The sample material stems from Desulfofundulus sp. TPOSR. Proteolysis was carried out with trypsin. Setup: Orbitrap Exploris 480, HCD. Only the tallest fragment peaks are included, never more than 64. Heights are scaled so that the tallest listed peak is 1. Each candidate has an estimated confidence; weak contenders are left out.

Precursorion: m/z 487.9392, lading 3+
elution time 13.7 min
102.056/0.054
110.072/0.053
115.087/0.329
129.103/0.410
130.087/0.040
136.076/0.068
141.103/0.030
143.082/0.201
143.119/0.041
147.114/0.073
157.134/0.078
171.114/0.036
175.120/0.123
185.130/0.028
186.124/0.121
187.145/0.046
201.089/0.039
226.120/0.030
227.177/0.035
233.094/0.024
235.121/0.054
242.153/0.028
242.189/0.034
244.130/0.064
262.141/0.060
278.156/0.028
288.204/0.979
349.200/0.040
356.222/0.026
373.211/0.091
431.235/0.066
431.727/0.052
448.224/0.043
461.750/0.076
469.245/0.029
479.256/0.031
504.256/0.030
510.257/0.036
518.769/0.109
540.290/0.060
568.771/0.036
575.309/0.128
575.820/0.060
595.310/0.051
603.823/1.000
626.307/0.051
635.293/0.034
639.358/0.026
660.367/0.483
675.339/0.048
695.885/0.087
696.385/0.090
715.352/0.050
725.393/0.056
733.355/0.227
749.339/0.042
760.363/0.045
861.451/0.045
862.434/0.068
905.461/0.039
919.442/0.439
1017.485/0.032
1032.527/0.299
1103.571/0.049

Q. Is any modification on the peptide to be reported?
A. None.

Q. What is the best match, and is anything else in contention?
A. AAIGINPREHDIR, probability 99%

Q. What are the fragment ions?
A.
175.120	y1
288.204	y2
540.290	y4
518.769	y8²⁺
575.309	y9²⁺
603.823	y10²⁺
660.367	y11²⁺
695.885	y12²⁺
143.082	b2
905.461	y7-NH3
510.257	y8-NH3²⁺
595.310	y10-NH3²⁺
115.087	a2
143.119	int. IG-CO
157.134	int. AI-CO
171.114	int. IG
185.130	int. AI
242.153	int. AIG
635.293	int. PREHD
102.056	imm E
110.072	imm H
696.385	y12²⁺ M+1

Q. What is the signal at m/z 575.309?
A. m/z 575.309 is labelled y9²⁺, which refers to the last 9 residues (INPREHDIR), charge 2+.

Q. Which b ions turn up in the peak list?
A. b2.